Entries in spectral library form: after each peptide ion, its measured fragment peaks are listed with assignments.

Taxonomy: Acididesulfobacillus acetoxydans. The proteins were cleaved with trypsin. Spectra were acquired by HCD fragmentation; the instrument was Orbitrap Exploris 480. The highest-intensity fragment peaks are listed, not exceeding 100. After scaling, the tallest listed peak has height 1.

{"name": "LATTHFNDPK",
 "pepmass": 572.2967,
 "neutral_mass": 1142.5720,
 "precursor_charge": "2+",
 "masses": [100.050, 101.108, 102.056, 104.054, 110.072, 120.082, 127.087, 129.103, 129.115, 130.087, 136.076, 143.119, 147.113, 157.134, 159.077, 171.114, 173.095, 175.090, 175.121, 185.094, 185.129, 187.072, 187.145, 203.086, 207.114, 226.156, 235.109, 239.116, 244.167, 272.163, 285.133, 286.177, 300.157, 306.147, 340.166, 369.218, 371.193, 377.201, 379.187, 445.209, 454.305, 455.309, 473.239, 478.280, 480.238, 488.262, 496.289, 506.251, 514.207, 515.754, 524.285, 536.337, 563.295, 577.277, 589.864, 612.378, 613.388, 614.379, 615.256, 620.303, 621.317, 624.883, 647.312, 653.340, 671.358, 684.412, 685.407, 688.318, 698.284, 699.291, 706.320, 716.302, 717.321, 757.367, 760.407, 770.448, 770.934, 771.447, 772.451, 785.404, 787.337, 793.439, 814.506, 815.513, 828.442, 837.364, 842.482, 843.487, 858.407, 864.406, 882.411, 883.401, 900.191, 900.424, 908.401, 930.510, 943.576, 959.463, 979.445, 1030.496],
 "heights": [0.015, 0.026, 0.024, 0.013, 0.056, 0.014, 0.029, 0.211, 0.015, 0.034, 0.239, 0.022, 0.153, 0.094, 0.046, 0.025, 0.014, 0.026, 0.060, 0.025, 0.105, 0.065, 0.025, 0.025, 0.168, 0.129, 0.162, 0.022, 1.000, 0.025, 0.021, 0.014, 0.062, 0.080, 0.016, 0.016, 0.014, 0.025, 0.014, 0.015, 0.085, 0.105, 0.018, 0.021, 0.037, 0.015, 0.050, 0.034, 0.205, 0.029, 0.056, 0.017, 0.060, 0.113, 0.015, 0.017, 0.023, 0.020, 0.086, 0.066, 0.014, 0.014, 0.017, 0.018, 0.062, 0.030, 0.035, 0.014, 0.014, 0.016, 0.152, 0.132, 0.041, 0.082, 0.016, 0.019, 0.019, 0.077, 0.087, 0.022, 0.082, 0.014, 0.014, 0.018, 0.028, 0.101, 0.041, 0.084, 0.044, 0.022, 0.056, 0.046, 0.015, 0.490, 0.247, 0.026, 0.019, 0.062, 0.067, 0.033],
 "ann": ["", "K immonium", "", "", "H immonium", "F immonium", "", "y1-H2O", "", "y1-NH3", "", "", "y1", "a2", "", "", "internal-AT", "", "", "", "b2", "", "", "", "", "y2-H2O", "", "internal-TH", "y2", "", "internal-HF", "b3", "", "", "", "b4-H2O", "", "", "y6(2+)", "", "", "", "y4", "", "y8(2+)", "", "a5", "", "internal-HFND", "y9(2+)", "b5", "", "parent-H2O(2+)", "", "", "", "", "", "", "y5", "", "", "", "b6-H2O", "b6", "", "", "", "", "", "", "", "", "y6", "", "", "", "", "", "b7", "", "", "", "", "", "", "", "", "y7", "", "b8-H2O", "b8-NH3", "", "b8", "", "", "", "y8", "", "y9"]}
Match probability: 99%

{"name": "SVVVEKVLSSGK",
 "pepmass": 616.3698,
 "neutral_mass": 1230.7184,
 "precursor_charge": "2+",
 "masses": [108.060, 110.072, 120.082, 129.103, 143.119, 147.114, 157.134, 159.114, 159.129, 163.189, 171.114, 171.151, 172.074, 175.119, 185.129, 185.166, 186.127, 187.109, 199.146, 204.136, 219.151, 229.120, 240.137, 241.156, 243.139, 256.168, 258.146, 262.430, 270.183, 285.159, 286.178, 291.169, 328.190, 355.240, 378.202, 385.248, 388.231, 404.256, 415.244, 416.218, 424.254, 473.783, 475.299, 488.307, 491.286, 514.295, 523.319, 523.414, 533.307, 569.371, 572.856, 577.282, 578.293, 590.354, 597.832, 607.350, 626.339, 629.346, 644.605, 656.403, 676.354, 690.870, 718.450, 726.381, 741.452, 742.438, 782.929, 786.433, 805.389, 829.485, 836.486, 847.492, 854.543, 876.427, 878.450, 937.528, 946.563, 975.498, 976.509, 1045.632, 1047.543],
 "heights": [0.033, 0.127, 0.095, 0.572, 0.094, 0.155, 0.171, 0.864, 0.069, 0.033, 0.039, 0.155, 0.094, 0.210, 0.265, 0.050, 0.034, 0.959, 0.124, 0.160, 0.039, 0.042, 0.071, 0.067, 0.036, 0.207, 0.040, 0.037, 0.039, 0.094, 0.691, 0.105, 0.055, 0.043, 0.212, 0.103, 0.044, 0.036, 0.072, 0.081, 0.086, 0.336, 0.054, 0.077, 0.272, 0.071, 1.000, 0.052, 0.044, 0.043, 0.062, 0.044, 0.039, 0.266, 0.049, 0.104, 0.041, 0.093, 0.050, 0.047, 0.094, 0.069, 0.424, 0.189, 0.080, 0.066, 0.239, 0.057, 0.078, 0.081, 0.046, 0.907, 0.055, 0.261, 0.048, 0.103, 0.863, 0.051, 0.080, 0.699, 0.053],
 "ann": ["", "", "", "y1-H2O", "", "y1", "", "a2", "", "", "", "internal-VV-CO", "", "", "", "", "y2-H2O", "b2", "internal-VV", "y2", "", "internal-VE", "internal-EK-H2O", "", "", "", "internal-EK", "", "", "", "b3", "y3", "internal-VVE", "", "y4", "b4", "", "", "y8-H2O(2+)", "", "y8(2+)", "y9(2+)", "", "", "y5", "b5", "y10(2+)", "", "", "", "y11(2+)", "", "", "y6", "", "", "", "", "", "", "", "", "y7", "", "b7", "", "", "", "", "y8-H2O", "", "y8", "b8", "", "", "", "y9", "", "", "y10", ""]}
Match probability: 99%